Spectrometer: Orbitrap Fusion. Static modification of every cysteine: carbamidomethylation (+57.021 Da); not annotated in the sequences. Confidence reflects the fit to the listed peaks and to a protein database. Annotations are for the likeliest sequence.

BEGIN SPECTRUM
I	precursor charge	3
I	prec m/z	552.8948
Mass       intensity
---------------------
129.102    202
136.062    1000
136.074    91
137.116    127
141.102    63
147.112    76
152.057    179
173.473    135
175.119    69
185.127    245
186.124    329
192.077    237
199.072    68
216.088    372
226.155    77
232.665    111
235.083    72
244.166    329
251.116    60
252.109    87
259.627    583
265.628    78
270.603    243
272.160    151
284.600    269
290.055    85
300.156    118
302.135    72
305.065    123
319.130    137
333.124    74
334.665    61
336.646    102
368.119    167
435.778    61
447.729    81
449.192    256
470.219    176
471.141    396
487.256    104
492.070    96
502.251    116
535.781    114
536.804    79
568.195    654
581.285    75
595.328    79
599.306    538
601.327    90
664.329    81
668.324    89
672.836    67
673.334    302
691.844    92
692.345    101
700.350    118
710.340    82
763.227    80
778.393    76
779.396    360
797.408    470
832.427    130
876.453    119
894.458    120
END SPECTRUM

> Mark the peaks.
185.127 -> y1 +R(+10), 272.160 -> y2 +S, 502.251 -> y4 +TE, 599.306 -> y5 +P, 300.156 -> y5^2, 700.350 -> y6 +T, 797.408 -> y7 +P, 894.458 -> y8 +P, 447.729 -> y8^2, 305.065 -> b2 +HS(ph), 763.227 -> b6, 581.285 -> y5-H2O, 779.396 -> y7-H2O, 876.453 -> y8-H2O, 487.256 -> y9-H2O^2, 535.781 -> y10-H2O^2, 471.141 -> b4-H3PO4, 568.195 -> b5-H3PO4, 284.600 -> b5-H3PO4^2, 333.124 -> b6-H3PO4^2

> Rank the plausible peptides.
  HS(ph)PS(ph)PPPPTPTESR(+10) | 0.99

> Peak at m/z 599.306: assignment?
The m/z 599.306 peak is y5, meaning the last 5 residues (PTESR), charge 1+.